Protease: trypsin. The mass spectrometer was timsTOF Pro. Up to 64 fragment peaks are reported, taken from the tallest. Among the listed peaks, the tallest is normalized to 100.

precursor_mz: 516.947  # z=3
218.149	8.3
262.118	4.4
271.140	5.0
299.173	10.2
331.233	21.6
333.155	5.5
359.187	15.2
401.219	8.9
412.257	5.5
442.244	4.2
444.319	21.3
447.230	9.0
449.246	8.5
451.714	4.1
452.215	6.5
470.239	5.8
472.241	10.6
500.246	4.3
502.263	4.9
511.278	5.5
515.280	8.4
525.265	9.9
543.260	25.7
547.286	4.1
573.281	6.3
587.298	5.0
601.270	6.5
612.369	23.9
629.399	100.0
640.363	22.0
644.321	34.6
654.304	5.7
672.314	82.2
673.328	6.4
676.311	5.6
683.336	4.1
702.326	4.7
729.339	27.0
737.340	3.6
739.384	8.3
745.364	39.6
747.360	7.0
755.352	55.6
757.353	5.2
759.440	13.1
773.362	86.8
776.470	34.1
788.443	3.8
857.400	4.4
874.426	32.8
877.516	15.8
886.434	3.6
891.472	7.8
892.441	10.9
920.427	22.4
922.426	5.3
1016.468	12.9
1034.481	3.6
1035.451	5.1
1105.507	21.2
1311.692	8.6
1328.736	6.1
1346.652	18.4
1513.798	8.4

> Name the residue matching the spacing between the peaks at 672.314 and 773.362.
Peak-to-peak difference 101.048; matches threonine (T), residue mass 101.048.

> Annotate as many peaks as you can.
{"y2+": 218.149, "int. FN": 262.118, "int. NAI": 299.173, "y3+": 331.233, "int. FNA": 333.155, "b3+": 359.187, "int. NAII": 412.257, "y4+": 444.319, "b8-H2O++": 451.714, "int. RPSE": 470.239, "prec-NH3+++": 511.278, "a5+": 515.280, "b5-H2O+": 525.265, "b5+": 543.260, "y6-NH3+": 612.369, "y6+": 629.399, "a6+": 644.321, "b6-H2O+": 654.304, "b6+": 672.314, "y13++": 739.384, "a7+": 745.364, "b7-H2O+": 755.352, "y7-NH3+": 759.440, "b7+": 773.362, "y7+": 776.470, "y8+": 877.516, "a8+": 892.441, "b8+": 920.427, "b9-H2O+": 1016.468, "b9+": 1034.481, "b10+": 1105.507, "y12-H2O+": 1328.736}

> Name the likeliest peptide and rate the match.
1. AMRPSETFNAIIAK [very strong]

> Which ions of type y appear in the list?
y2, y3, y4, y6, y7, y8 and y13.

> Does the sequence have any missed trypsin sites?
Zero.

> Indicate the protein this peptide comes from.
Isocitrate dehydrogenase [NADP] (SAMN05444388_10679, A0A1M5PWD0), residues 725 to 738.